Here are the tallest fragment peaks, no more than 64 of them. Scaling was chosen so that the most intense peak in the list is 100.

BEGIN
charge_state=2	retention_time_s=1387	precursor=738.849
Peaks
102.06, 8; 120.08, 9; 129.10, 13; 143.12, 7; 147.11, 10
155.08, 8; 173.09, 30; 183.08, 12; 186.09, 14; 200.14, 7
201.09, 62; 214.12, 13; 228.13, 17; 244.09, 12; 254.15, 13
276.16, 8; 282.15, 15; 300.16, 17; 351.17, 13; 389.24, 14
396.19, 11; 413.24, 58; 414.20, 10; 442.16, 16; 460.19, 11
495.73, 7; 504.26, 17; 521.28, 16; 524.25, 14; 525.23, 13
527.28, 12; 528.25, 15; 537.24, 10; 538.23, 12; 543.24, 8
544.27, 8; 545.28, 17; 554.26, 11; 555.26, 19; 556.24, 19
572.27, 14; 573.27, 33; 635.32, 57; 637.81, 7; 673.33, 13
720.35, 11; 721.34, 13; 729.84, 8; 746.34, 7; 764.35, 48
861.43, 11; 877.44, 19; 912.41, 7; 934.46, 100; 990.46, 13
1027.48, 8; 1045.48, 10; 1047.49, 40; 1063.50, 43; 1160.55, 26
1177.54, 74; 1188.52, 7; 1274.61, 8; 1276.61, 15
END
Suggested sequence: EAVNEGLEMDLEK - confident
Modified residues: none
Elemental formula: C61H101N15O25S
Calculated monoisotopic mass: 1475.6814 Da
Share of listed intensity explained: 48%
Cleavages seen: 9 of 12
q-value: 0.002
Precursor neutral mass: 1475.683 Da
Residues whose order the peaks leave open: E1-A2, E8-D10
Explained peaks: 102.06 is a(1) | 129.10 is y(1)-H2O | 147.11 is y(1) | 173.09 is a(2) | 183.08 is b(2)-H2O | 201.09 is b(2) | 214.12 is internal VN | 244.09 is internal NE | 276.16 is y(2) | 282.15 is b(3)-H2O | 300.16 is b(3) | 389.24 is y(3) | 396.19 is b(4)-H2O | 414.20 is b(4) | 525.23 is b(5)-H2O | 543.24 is b(5) | 729.84 is prec-H2O++ | 746.34 is y(6)-H2O | 764.35 is y(6) | 877.44 is y(7) | 934.46 is y(8) | 1045.48 is y(9)-H2O | 1063.50 is y(9) | 1177.54 is y(10) | 1276.61 is y(11)

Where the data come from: Protein digestion was performed with trypsin. The instrument was Orbitrap Exploris 480, and the fragmentation method was HCD.